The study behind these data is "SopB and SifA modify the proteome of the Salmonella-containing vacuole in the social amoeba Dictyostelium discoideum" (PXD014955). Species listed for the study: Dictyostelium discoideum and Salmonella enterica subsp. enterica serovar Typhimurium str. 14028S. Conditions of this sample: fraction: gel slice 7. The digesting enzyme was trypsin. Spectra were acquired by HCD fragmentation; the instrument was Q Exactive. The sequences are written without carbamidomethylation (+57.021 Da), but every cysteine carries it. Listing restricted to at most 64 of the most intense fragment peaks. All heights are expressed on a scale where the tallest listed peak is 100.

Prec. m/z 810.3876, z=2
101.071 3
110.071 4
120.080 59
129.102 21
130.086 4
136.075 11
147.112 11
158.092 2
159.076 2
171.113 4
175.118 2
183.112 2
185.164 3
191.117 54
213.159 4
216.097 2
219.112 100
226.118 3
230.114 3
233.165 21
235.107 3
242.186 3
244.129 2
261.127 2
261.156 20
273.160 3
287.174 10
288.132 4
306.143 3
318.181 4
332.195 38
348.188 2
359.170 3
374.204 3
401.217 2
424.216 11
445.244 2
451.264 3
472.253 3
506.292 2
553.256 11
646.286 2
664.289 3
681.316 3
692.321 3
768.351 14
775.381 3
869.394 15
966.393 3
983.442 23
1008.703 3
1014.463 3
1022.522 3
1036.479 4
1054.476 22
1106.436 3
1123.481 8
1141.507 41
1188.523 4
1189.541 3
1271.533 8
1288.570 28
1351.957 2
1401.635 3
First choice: AFLFSANTSQEYNK
How sure: 0.99
Monoisotopic mass: 1618.7627 Da | Intensity explained: 82% | Bonds covered: 12 of 13 | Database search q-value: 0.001 | From protein: PH domain-containing protein (DDB_G0271086, Q55BQ2) | Protein positions: 81-94 | Order taken from the database: A1-F2
Explained peaks:
101.071	imm. Q
120.080	imm. F
129.102	y1-H2O
130.086	y1-NH3
136.075	imm. Y
147.112	y1
159.076	internal-SA
191.117	a2
216.097	internal-NT
219.112	b2
235.107	internal-FS
244.129	y2-NH3
261.156	y2
288.132	internal-FSA-H2O
306.143	internal-FSA
332.195	b3
348.188	internal-LFS
424.216	y3
553.256	y4
664.289	y5-NH3
681.316	y5
692.321	y12-H2O(2+)
768.351	y6
869.394	y7
983.442	y8
1036.479	y9-H2O
1054.476	y9
1123.481	y10-H2O
1141.507	y10
1271.533	y11-NH3
1288.570	y11